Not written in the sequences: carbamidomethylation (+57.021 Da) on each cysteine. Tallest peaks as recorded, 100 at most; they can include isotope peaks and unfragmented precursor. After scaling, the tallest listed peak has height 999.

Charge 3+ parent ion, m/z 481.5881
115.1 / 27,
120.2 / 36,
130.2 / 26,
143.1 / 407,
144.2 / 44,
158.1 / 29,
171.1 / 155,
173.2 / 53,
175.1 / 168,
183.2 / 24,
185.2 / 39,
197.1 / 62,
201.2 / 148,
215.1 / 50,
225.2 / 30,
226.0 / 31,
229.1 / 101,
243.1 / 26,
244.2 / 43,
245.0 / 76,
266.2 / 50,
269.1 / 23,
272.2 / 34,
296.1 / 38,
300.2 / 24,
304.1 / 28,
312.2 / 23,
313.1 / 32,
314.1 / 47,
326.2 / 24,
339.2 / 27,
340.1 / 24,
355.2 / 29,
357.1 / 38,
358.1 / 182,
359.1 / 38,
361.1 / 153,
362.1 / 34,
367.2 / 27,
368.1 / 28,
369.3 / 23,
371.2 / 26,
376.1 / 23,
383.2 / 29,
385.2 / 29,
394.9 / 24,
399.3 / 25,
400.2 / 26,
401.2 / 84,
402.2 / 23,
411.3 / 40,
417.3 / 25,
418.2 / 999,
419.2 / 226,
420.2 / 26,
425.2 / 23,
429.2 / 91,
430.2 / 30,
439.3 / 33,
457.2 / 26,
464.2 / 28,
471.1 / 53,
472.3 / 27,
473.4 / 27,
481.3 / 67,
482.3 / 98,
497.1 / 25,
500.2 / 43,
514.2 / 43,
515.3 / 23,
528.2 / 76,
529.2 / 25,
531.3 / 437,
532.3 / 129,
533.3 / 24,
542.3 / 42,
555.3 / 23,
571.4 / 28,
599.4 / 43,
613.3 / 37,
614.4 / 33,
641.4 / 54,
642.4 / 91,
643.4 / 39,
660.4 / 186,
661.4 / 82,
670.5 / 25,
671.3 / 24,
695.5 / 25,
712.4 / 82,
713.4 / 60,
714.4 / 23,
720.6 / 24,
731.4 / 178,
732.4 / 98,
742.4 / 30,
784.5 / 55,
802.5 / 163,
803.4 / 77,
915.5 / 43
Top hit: AVLDELAAELGGER (0.99)
PTMs: none
Formula: C61H103N17O23
Cleavages seen: 10 of 13
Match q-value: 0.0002
Protein: 3-oxoacyl-[acyl-carrier-protein] reductase (fabG, A0A1P8QKX0)
Protein positions: 41-54
Observed mass: 1441.742 Da
Matched peaks:
- 175.1: y(1)
- 361.1: y(3)
- 418.2: y(4)
- 531.3: y(5)
- 660.4: y(6)
- 731.4: y(7)
- 802.5: y(8)
- 915.5: y(9)
- 171.1: b(2)
- 399.3: b(4)
- 528.2: b(5)
- 641.4: b(6)
- 712.4: b(7)
- 401.2: y(4)-NH3
- 642.4: y(6)-H2O
- 143.1: a(2)
- 362.1: y(3) isotope
- 402.2: y(4)-NH3 isotope
- 419.2: y(4) isotope
- 529.2: b(5) isotope
- 532.3: y(5) isotope
- 643.4: y(6)-H2O isotope
- 661.4: y(6) isotope
- 732.4: y(7) isotope
- 803.4: y(8) isotope

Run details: Sample origin: Methylorubrum extorquens PA1. Conditions of this sample: strain: PA1; material: bacterial cells. Protease for the digest: trypsin. Spectra from Orbitrap Fusion, fragmentation method HCD. Fragment masses are of low resolution, good to about 0.5 m/z.